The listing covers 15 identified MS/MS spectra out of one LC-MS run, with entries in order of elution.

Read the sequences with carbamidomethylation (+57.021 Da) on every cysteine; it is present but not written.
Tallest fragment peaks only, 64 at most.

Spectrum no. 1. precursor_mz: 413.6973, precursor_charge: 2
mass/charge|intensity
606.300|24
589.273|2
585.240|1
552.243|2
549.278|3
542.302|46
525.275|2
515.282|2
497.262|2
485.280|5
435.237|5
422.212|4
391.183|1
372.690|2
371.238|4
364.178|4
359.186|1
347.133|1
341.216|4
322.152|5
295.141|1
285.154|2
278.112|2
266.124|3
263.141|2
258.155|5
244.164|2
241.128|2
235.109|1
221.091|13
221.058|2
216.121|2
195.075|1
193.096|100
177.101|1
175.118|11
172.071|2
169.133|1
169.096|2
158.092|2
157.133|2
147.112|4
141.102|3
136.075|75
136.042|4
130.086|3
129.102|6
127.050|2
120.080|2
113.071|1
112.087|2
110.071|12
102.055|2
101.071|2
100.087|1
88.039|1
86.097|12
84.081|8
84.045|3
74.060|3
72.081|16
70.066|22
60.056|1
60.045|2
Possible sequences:
1) GYGNIM(+15.99)R	confident
Precursor error: -0.3 ppm
Ions assigned: a2 193.096, Imm-Y 136.075, y5-CH4SO 542.302, y5 606.300, b2 221.091, Imm-L/I 86.097, y1 175.118, y2 322.152, y2-CH4SO 258.155, y3 435.237, y4-CH4SO 485.280, y3-CH4SO 371.238, y4 549.278, int GN 172.071, Imm-R-NH3 112.087, y5-NH3 589.273, b3 278.112, int GNI 285.154, y1-NH3 158.092, y5-NH3(2+) 295.141

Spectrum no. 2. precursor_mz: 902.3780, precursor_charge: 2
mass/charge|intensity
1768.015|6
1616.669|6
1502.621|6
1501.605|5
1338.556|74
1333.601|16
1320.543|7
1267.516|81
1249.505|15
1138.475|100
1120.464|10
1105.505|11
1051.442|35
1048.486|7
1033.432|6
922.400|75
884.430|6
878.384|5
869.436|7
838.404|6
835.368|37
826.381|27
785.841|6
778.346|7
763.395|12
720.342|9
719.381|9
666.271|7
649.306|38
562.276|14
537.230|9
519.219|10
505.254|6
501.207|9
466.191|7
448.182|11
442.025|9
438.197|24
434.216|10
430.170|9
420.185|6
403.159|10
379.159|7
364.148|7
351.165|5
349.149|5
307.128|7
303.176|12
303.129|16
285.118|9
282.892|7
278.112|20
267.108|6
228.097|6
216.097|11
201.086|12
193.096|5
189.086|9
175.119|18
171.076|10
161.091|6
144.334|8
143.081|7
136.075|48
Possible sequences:
1) STGGYAESESGESGAMQR	confident
Precursor error: +2.1 ppm
Taxon: Sparus aurata
Ions assigned: y11 1138.475, y12 1267.516, y9 922.400, y13 1338.556, Imm-Y 136.075, y6 649.306, y8 835.368, y10 1051.442, a5 438.197, int GGY 278.112, y1 175.119, b4 303.129, y12-H2O 1249.505, y5 562.276, int AE 201.086, y2 303.176, b5-H2O 448.182, int TGG 216.097, y11-H2O 1120.464, b2-H2O 171.076, b6-H2O 519.219, y3 434.216, b6 537.230, b4-H2O 285.118, b2 189.086, y7 778.346, b7 666.271, y13-H2O 1320.543, int TGGY 379.159, b5 466.191, int YAE 364.148, y4 505.254, y10-H2O 1033.432, a2 161.091, b3-H2O 228.097, int GGYA 349.149

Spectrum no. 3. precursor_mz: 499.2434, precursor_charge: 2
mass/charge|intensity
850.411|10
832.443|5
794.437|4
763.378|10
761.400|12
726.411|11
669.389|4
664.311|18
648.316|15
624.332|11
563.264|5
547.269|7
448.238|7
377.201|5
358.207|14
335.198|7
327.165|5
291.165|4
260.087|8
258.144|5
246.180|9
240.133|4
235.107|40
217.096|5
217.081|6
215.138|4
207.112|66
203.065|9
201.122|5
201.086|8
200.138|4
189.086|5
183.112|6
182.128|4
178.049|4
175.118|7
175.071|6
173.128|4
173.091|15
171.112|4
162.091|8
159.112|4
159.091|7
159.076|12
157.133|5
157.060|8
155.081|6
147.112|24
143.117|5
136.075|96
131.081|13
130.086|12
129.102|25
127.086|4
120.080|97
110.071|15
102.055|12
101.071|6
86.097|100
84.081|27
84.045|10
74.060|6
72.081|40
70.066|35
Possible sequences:
1) FSVTDATEK	confident
Precursor error: -4.1 ppm
Taxon: Sparus aurata
Ions assigned: Imm-F 120.080, a2 207.112, b2 235.107, Imm-V 72.081, Imm-K-NH3 84.081, y1-H2O 129.102, y1 147.112, y6 664.311, Imm-E 102.055, y1-NH3 130.086, y8 850.411, y7 763.378, Imm-E-H2O 84.045, y4 448.238, Imm-T 74.060, y5 563.264, b2-H2O 217.096, y3 377.201, y2-H2O 258.144

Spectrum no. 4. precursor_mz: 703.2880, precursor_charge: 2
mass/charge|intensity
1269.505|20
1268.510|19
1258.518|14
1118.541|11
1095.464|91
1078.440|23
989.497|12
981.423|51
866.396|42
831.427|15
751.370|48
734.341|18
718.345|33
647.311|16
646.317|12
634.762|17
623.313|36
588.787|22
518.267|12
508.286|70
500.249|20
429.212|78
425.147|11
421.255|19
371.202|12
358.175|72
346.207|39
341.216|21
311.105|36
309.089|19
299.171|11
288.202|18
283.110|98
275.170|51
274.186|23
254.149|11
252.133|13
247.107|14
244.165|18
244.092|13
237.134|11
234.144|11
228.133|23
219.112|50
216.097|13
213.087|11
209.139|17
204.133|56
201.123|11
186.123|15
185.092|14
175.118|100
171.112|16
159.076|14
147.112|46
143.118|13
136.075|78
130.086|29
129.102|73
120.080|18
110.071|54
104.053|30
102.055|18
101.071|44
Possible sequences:
1) M(+15.99)YNDDQDSFVR	confident
Precursor error: -0.1 ppm
Taxon: Sparus aurata
Ions assigned: y1 175.118, a2 283.110, y9 1095.464, Imm-Y 136.075, y4 508.286, y8 981.423, y6 751.370, Imm-Q 101.071, y7 866.396, y5 623.313, b2 311.105, Imm-M 104.053, y2 274.186, y9-NH3 1078.440, y3 421.255, y6-NH3 734.341, Imm-F 120.080, b2-CH4SO 247.107, y10 1258.518, int DQ-CO 216.097, int DQ 244.092, b3 425.147

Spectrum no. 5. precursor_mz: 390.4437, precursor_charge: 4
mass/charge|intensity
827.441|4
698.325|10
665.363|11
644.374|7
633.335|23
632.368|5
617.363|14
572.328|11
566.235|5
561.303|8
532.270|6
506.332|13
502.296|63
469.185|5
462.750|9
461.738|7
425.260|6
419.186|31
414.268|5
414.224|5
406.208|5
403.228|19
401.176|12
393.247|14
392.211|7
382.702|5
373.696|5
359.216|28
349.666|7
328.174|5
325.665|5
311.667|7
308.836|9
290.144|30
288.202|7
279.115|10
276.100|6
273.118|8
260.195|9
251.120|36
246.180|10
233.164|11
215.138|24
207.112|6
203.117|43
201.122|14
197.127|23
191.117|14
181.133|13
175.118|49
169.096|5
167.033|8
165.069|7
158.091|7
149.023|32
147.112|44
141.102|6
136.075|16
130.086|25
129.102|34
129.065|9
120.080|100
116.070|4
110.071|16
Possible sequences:
1) TKHEAMITDLEDR	confident
Precursor error: -0.0 ppm
Taxon: Sparus aurata
Ions assigned: y1 175.118, y3 419.186, y2 290.144, Imm-H 110.071, y3-H2O 401.176, b6 698.325, y2-NH3 273.118, y1-NH3 158.091, b6(2+) 349.666, y4 532.270, b7(2+) 406.208

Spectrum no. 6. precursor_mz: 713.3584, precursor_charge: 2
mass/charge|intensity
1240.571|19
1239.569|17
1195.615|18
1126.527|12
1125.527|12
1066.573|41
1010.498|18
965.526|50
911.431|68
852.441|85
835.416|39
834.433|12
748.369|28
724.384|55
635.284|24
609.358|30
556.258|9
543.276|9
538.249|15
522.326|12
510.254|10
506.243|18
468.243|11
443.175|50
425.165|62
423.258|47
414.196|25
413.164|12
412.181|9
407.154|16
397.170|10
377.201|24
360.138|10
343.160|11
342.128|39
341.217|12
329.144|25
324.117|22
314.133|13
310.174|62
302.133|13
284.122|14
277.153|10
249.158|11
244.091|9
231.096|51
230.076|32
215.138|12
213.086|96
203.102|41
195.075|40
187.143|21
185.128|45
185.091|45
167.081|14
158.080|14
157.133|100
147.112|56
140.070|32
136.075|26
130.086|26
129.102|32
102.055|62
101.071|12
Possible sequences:
1) ETETLQDSVLYK	confident
Precursor error: -0.9 ppm
Taxon: Sparus aurata
Ions assigned: b2-H2O 213.086, y7 852.441, a1 102.055, y2 310.174, y1 147.112, y6 724.384, b2 231.096, b4-H2O 443.175, y8 965.526, y3 423.258, a2 203.102, y9 1066.573, b3-H2O 342.128, y7-NH3 835.416, y1-H2O 129.102, y5 609.358, Imm-Y 136.075, y1-NH3 130.086, int TL-CO 187.143, y10 1195.615, int DSV-H2O 284.122, int DSV 302.133, y7-H2O 834.433, y4 522.326, int TL 215.138, Imm-Q 101.071, int LY-CO 249.158, b3 360.138, int LY 277.153, int QD 244.091, b5-H2O 556.258

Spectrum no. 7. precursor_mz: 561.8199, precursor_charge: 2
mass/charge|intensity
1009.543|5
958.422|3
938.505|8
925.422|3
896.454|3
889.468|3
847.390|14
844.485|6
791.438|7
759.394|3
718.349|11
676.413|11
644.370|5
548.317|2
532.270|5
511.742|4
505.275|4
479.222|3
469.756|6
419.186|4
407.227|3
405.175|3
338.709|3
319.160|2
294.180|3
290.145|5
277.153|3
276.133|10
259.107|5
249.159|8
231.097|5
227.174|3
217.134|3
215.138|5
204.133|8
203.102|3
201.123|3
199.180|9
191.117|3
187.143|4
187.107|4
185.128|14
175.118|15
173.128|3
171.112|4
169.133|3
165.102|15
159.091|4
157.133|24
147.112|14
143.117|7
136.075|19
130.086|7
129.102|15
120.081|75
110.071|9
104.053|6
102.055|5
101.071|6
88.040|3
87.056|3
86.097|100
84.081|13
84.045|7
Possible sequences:
1) LAFDIRPYK	confident
Precursor error: +1.7 ppm
Taxon: Sparus aurata
Ions assigned: Imm-L/I 86.097, Imm-F 120.081, a2 157.133, Imm-Y 136.075, y1-H2O 129.102, b2 185.128, y1 147.112, Imm-K-NH3 84.081, y5 676.413, y7 938.505, y1-NH3 130.086, y6 791.438, y7(2+) 469.756, y8 1009.543, y8(2+) 505.275, y5(2+) 338.709, Imm-D 88.040, y3 407.227

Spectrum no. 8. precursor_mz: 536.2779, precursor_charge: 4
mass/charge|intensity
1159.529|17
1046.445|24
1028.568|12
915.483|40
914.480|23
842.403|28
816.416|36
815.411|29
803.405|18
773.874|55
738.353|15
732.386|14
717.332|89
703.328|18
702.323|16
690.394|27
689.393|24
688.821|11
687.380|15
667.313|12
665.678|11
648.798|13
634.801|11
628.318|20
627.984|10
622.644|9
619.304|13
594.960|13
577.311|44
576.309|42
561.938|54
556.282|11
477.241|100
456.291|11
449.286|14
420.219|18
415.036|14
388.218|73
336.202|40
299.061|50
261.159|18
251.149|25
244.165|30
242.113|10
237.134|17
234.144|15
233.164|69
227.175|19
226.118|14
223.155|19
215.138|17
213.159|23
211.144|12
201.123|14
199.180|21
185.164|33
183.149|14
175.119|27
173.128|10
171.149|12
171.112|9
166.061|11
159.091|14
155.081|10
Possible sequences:
1) FLVVHLGGTSREGGQSEPGSK	probable
Precursor error: -1.9 ppm
Taxon: Sparus aurata
Ions assigned: y15(2+) 717.332, y4 388.218, a2 233.164, y16(2+) 773.874, y17(3+) 561.938, int VVH 336.202, y17(2+) 842.403, y19(3+) iso1 628.318, b2 261.159, y2 234.144, int LVVH 449.286, y18(3+) 594.960, y20(3+) 665.678, y14(2+) 688.821, y19(3+) 627.984, int PGS 242.113
Probably mixed in: KTDIDEIVLVGGSTR (3+, m/z 534.96): y1 175.119, y4 420.219, y5 477.241, y6 576.309, y7 689.393, b7 815.411, b8 914.480

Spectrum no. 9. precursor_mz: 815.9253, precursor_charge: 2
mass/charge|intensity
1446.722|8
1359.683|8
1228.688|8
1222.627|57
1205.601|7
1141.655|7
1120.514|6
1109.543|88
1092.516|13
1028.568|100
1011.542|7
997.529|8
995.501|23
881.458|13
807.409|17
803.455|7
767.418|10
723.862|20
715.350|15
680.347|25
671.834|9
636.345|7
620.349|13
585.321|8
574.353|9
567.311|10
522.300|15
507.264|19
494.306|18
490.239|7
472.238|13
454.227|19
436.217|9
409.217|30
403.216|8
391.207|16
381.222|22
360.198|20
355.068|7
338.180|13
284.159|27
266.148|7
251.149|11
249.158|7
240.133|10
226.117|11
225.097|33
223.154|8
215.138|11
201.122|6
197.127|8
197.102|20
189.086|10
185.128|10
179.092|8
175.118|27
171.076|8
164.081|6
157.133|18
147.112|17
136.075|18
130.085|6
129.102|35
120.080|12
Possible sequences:
1) AISHLNNNFLFGQR	confident
Precursor error: -0.9 ppm
Taxon: Sparus aurata
Ions assigned: y9 1109.543, y10 1222.627, int SH 225.097, b4 409.217, y1 175.118, y11(2+) 680.347, y8 995.501, a4 381.222, int SH-CO 197.102, y12(2+) 723.862, y3 360.198, y4 507.264, a2 157.133, a5 494.306, parent-NH3(2+) 807.409, b4-H2O 391.207, y12-NH3(2+) 715.350, b5 522.300, y5 620.349, int ISH 338.180, y9-NH3 1092.516, y7 881.458, Imm-F 120.080, int HL 251.149, b2 185.128, y6 767.418, y11-NH3(2+) 671.834, int HL-CO 223.154, y12 1446.722, y11 1359.683, b6 636.345, y4-NH3 490.239, y10-NH3 1205.601, int IS 201.122
Probably mixed in: STLTSIPQTQSLLNK (2+, m/z 815.96): y1 147.112, b2 189.086, b4 403.216, y5 574.353, y7 803.455, y9 1028.568, y10 1141.655, y11 1228.688

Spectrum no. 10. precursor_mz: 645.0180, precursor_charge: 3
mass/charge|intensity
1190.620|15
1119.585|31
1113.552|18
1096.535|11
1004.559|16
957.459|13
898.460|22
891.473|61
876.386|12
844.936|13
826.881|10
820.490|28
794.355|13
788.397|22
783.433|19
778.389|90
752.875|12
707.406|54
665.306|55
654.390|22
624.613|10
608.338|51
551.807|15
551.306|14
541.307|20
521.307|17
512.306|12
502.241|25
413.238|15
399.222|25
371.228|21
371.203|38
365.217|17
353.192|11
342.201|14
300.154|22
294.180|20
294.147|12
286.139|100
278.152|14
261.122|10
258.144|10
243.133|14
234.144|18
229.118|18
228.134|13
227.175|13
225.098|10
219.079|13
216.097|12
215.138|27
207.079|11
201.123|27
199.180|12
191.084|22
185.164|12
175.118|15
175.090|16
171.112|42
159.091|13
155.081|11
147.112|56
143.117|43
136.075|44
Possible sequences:
1) KVQGGALEDSQLVSGVAFK	confident
Precursor error: +0.3 ppm
Taxon: Sparus aurata
Ions assigned: y1 147.112, y7 707.406, y6 608.338, y8 820.490, b9 898.460, b7 654.390, b6 541.307, y2 294.180, b8 783.433, b11 1113.552, y3 365.217, y5 521.307, int GVA 228.134

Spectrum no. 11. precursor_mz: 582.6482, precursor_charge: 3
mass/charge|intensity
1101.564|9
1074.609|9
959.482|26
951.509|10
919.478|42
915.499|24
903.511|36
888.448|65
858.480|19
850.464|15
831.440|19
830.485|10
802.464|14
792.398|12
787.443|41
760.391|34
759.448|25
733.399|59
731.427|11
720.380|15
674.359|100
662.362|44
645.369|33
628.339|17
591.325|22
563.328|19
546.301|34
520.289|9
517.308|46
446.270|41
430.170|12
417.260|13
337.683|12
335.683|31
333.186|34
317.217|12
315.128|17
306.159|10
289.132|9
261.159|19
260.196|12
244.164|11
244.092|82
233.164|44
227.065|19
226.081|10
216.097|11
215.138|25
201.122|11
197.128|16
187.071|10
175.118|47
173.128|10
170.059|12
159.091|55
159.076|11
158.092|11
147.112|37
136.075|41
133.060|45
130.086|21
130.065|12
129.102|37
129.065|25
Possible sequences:
1) RLFEQLAGADQAISAR	confident
Precursor error: +0.4 ppm
Taxon: Sparus aurata
Ions assigned: b5 674.359, y9 888.448, y1 175.118, y5 517.308, b6 787.443, y4 446.270, b4 546.301, y3 333.186, y7 760.391, y6 645.369, y10 959.482, a6 759.448, b8 915.499, b7 858.480, y6-NH3 628.339, int ADQ 315.128, b3 417.260, b5(2+) 337.683, y1-NH3 158.092, a7 830.485, b10 1101.564
Probably mixed in: DQWAAAMTLR (2+, m/z 581.79): b2 244.092, b3 430.170, y4 520.289, y5 591.325, y6 662.362, y7 733.399, y8 919.478

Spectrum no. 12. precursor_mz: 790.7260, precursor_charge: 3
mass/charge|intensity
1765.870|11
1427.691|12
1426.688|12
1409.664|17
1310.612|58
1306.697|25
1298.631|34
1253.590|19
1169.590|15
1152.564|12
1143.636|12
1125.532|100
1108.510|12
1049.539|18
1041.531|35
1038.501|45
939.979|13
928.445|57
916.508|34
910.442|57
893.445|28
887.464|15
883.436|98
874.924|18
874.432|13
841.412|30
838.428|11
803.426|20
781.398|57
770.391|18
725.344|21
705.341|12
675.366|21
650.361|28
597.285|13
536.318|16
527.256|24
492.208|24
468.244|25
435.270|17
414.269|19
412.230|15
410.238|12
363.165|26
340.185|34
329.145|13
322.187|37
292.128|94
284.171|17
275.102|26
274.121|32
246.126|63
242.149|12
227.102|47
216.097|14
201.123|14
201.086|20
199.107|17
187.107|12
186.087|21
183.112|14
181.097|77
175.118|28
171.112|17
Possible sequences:
1) YQAEIPELQEQLSSQVDQHK	confident
Precursor error: +2.6 ppm
Taxon: Sparus aurata
Ions assigned: y15(2+) 883.436, b2 292.128, y8 928.445, y8-H2O 910.442, y9 1041.531, int EIP 340.185, y11 1298.631, b2-H2O 274.121, y7 841.412, b2-NH3 275.102, b3 363.165, int PELQ 468.244, b4 492.208, y4 527.256, int PELQEQ 725.344, y13(2+) 770.391, y15-NH3(2+) 874.924, y12-NH3 1409.664, y2 284.171, y10 1169.590, y3 412.230, int PELQE 597.285, y15-H2O(2+) 874.432, int QAE 329.145, y16(2+) 939.979, y10-NH3 1152.564, y12 iso1 1427.691, y12-NH3(2+) 705.341, y12 1426.688, y15 1765.870

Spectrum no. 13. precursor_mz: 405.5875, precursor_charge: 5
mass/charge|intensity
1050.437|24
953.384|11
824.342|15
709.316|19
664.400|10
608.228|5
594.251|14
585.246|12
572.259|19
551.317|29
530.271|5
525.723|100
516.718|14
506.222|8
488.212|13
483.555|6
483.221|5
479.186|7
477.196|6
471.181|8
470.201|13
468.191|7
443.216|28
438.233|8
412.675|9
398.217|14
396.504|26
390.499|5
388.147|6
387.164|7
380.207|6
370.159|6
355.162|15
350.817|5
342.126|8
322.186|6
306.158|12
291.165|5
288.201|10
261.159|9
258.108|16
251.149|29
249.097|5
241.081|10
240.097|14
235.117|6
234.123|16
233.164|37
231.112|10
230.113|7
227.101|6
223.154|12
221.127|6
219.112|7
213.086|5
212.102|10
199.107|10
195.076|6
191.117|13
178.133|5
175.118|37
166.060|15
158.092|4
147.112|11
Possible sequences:
1) QEFTAFLHPEDHEHMR	confident
Precursor error: +0.2 ppm
Taxon: Sparus aurata
Ions assigned: y8(2+) 525.723, int FL-CO 233.164, y1 175.118, int LH 251.149, y3 443.216, y9(3+) 396.504, y8 1050.437, y5 709.316, y4 572.259, b2 258.108, y5(2+) 355.162, y6 824.342, y9(2+) 594.251, b2-H2O 240.097, int FLH 398.217, y8-H2O(2+) 516.718, int AF-CO 191.117, b4-H2O 488.212, y9-H2O(2+) 585.246, y2 306.158, int LH-CO 223.154, y7 953.384, b2-NH3 241.081, int PE-CO 199.107, y6(2+) 412.675, int FL 261.159, int PED 342.126, b4 506.222, b3-H2O 387.164, int AF 219.112, a2 230.113, int HPED 479.186, y7-H2O(2+) 468.191, int PE 227.101, y11(3+) iso1 483.555, y7(2+) 477.196, b3-NH3 388.147, int HP 235.117, y8(3+) 350.817, y11(3+) 483.221, int PEDHE 608.228, y1-NH3 158.092

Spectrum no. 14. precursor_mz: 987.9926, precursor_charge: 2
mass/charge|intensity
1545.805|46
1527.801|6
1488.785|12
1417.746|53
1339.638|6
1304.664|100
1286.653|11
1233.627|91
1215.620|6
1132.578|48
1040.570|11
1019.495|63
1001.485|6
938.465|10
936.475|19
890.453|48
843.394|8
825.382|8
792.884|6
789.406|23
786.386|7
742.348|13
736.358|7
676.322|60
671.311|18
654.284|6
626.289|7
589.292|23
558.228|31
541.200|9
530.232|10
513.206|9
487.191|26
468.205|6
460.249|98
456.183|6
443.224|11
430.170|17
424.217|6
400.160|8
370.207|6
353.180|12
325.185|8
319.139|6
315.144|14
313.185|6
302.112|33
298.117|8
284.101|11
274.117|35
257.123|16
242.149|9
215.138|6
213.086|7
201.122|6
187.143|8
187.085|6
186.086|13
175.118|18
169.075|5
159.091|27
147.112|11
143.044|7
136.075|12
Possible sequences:
1) DWQGALATLETISEPTSR	confident
Precursor error: +0.6 ppm
Taxon: Sparus aurata
Ions assigned: y12 1304.664, y4 460.249, y11 1233.627, y9 1019.495, y6 676.322, y13 1417.746, y8 890.453, y10 1132.578, y15 1545.805, a2 274.117, b2 302.112, b5 558.228, Imm-W 159.091, b4 487.191, y7 789.406, y5 589.292, y1 175.118, b6 671.311, b3 430.170, int QGA 257.123, int WQ 315.144, b7 742.348, int QG 186.086, y14 1488.785, b2-H2O 284.101, y4-NH3 443.224, y12-H2O 1286.653, a5 530.232, b9-H2O 938.465, b5-NH3 541.200, int GAL 242.149, b8-H2O 825.382, b8 843.394, int TL-CO 187.143, int IS 201.122, int QGAL 370.207, int GALA 313.185, y11-H2O 1215.620, y9-H2O 1001.485, int TL 215.138, y15-H2O 1527.801, b6-NH3 654.284

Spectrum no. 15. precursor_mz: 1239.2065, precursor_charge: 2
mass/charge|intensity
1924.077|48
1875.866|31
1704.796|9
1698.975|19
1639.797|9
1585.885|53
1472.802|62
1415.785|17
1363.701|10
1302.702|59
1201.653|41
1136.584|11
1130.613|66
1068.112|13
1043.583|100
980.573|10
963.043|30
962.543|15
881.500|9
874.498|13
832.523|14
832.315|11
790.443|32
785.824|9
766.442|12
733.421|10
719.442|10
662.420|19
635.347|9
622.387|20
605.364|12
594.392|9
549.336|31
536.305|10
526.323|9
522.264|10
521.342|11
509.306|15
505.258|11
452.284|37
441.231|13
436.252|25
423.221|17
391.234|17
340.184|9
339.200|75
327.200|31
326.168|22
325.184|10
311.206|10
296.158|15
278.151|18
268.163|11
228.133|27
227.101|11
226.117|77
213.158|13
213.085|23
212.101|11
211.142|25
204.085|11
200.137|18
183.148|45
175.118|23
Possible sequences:
1) ETLPLPQILGLTASPGVGGATILMK	confident
Precursor error: +0.4 ppm
Taxon: Sparus aurata
Ions assigned: y11 1043.583, int PQ 226.117, int LPQ 339.200, y12 1130.613, y16 1472.802, y14 1302.702, y17 1585.885, y20 1924.077, int LP-CO 183.148, y13 1201.653, int LPQI 452.284, y8 790.443, int PLPQI 549.336, y20(2+) iso1 963.043, int PLPQ 436.252, int LP 211.142, b2-H2O 213.085, b3-H2O 326.168, int PQILGL 622.387, int PLPQIL 662.420, y18 1698.975, y2 278.151, y15 1415.785, b4-H2O 423.221, y3 391.234, y20(2+) 962.543, int PQILG 509.306, b4 441.231, b8-H2O 874.498, y5 605.364, y7 733.421, b5-H2O 536.305

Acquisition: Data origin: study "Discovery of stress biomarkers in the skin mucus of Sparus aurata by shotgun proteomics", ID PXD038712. Source species: Sparus aurata. The sample: material: skin mucus; treatment: hypoxia. Proteolysis: trypsin. Analysis was carried out on Q Exactive.